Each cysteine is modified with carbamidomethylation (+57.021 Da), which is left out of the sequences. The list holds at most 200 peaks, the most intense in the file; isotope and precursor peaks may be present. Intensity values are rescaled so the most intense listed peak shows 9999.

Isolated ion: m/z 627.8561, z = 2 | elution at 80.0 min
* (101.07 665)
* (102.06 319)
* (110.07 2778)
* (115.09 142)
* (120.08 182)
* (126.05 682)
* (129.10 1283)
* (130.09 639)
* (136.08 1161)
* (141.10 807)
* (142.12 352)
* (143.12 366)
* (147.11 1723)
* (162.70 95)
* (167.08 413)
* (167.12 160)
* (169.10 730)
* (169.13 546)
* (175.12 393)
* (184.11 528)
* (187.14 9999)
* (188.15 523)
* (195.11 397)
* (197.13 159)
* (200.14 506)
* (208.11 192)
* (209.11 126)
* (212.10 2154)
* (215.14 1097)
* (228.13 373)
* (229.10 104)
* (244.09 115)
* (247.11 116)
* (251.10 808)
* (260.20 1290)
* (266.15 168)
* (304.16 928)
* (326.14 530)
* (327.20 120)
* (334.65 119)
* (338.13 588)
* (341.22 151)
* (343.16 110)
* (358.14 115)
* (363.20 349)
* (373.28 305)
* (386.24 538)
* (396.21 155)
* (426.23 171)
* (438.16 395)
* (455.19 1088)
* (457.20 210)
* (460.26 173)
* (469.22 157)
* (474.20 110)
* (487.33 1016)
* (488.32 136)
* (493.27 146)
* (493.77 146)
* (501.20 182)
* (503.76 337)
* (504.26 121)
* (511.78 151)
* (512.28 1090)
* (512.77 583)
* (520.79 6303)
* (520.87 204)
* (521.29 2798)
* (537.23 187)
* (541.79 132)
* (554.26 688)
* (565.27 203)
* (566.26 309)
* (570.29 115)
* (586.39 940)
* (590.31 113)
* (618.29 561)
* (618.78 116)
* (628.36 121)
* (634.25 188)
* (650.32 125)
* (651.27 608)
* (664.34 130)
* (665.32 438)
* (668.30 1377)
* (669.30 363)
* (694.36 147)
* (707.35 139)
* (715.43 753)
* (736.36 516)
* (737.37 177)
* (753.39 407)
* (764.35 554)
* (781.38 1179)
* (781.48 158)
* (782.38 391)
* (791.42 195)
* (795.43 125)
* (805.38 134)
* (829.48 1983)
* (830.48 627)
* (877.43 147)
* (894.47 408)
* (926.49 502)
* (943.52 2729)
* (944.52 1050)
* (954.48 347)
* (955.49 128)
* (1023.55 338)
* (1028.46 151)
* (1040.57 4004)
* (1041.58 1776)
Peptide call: TIPNNEVNILK, 0.99
Mods: none; Molecular formula: C55H95N15O18; Calculated monoisotopic mass: 1253.6980 Da; Explained intensity: 68%; Precursor neutral mass: 1253.698 Da
Fragment assignments:
* 187.14 = a2
* 520.79 = y9²⁺
* 1040.57 = y9
* 521.29 = y9²⁺ 13C
* 943.52 = y8
* 212.10 = int. PN
* 829.48 = y7
* 1041.58 = y9 13C
* 147.11 = y1
* 668.30 = int. PNNEVN
* 260.20 = y2
* 129.10 = y1-H2O
* 215.14 = b2
* 512.28 = y9-NH3²⁺
* 455.19 = int. PNNE
* 944.52 = y8 13C
* 487.33 = y4
* 586.39 = y5
* 715.43 = y6
* 554.26 = int. PNNEV
* 130.09 = y1-NH3
* 830.48 = y7 13C
* 512.77 = y9-NH3²⁺ 13C
* 326.14 = int. PNN
* 184.11 = int. PN-CO
* 188.15 = a2 13C
* 200.14 = int. NI-CO
* 926.49 = y8-NH3
* 228.13 = int. NI
* 669.30 = int. PNNEVN 13C
* 1023.55 = y9-NH3
* 102.06 = immonium E
* 373.28 = y3
* 457.20 = int. NNEV
* 426.23 = b4
* 197.13 = b2-H2O
* 511.78 = y9-H2O²⁺
* 341.22 = int. NIL
* 327.20 = int. VNI
* 244.09 = int. NE
* 358.14 = int. NNE
* 343.16 = int. NEV
* 229.10 = int. NN

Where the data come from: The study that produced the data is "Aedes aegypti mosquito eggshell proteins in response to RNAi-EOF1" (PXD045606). Origin (species): Aedes aegypti aegypti. Aedes aegypti females were injected with dsRNA against eggshell organizing factor 1 (EOF1) or a firefly luciferase control, then blood fed. Eggshells from mature follicles were isolated and their proteins compared by proteomics to find proteins changed by EOF1 knockdown. Sample conditions: material: eggshell from mature ovarian follicles; extract: 6 M guanidine hydrochloride extraction, gel band; time: 4 days after blood meal. Digestion: trypsin. The data come from Q Exactive Plus.